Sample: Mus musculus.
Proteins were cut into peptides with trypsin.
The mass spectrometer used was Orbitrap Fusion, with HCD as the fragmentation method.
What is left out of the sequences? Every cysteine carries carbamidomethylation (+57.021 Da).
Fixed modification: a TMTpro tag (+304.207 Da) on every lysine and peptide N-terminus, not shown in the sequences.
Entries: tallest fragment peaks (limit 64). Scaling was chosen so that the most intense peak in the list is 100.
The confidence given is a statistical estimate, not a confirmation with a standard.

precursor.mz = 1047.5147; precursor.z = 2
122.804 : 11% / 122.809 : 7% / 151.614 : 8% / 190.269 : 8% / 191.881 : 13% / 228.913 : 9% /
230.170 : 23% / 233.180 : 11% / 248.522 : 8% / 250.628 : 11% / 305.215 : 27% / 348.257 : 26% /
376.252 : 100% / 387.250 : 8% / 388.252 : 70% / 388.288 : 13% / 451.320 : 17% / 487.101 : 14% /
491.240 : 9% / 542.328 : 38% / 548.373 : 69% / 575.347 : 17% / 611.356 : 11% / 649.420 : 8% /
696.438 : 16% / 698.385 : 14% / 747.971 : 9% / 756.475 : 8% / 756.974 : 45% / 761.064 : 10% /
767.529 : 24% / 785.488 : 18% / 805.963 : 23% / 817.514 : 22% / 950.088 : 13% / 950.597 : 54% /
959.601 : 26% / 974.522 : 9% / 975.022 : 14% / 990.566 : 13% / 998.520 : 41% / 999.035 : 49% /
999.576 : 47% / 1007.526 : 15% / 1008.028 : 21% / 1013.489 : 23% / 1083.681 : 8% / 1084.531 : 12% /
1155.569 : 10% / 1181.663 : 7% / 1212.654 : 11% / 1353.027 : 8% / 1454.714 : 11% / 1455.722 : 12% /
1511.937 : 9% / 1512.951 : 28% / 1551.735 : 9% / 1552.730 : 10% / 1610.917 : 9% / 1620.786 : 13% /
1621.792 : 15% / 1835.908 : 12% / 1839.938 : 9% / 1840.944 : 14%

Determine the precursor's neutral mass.
The calculation (m/z − 1.00728) × 2 returns 2093.015 Da.

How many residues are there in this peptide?
Its length is 14 residues.

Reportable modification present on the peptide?
Yes. Reportable: phosphorylation on S3.

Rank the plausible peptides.
APS[Phospho]PTTAAGEESCK - 99%

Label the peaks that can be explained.
b1 376.25 | parent-H3PO4++ 998.52 | b3-H3PO4 542.33 | cleaved tag 305.22 | a1 348.26 | y6 1013.49 | y1 451.32 | y13-H3PO4 13C 1621.79 | y3 698.39 | y13-H3PO4 1620.79 | y11 13C 1455.72 | y7 1084.53 | y2 611.36 | y11 1454.71 | y8 1155.57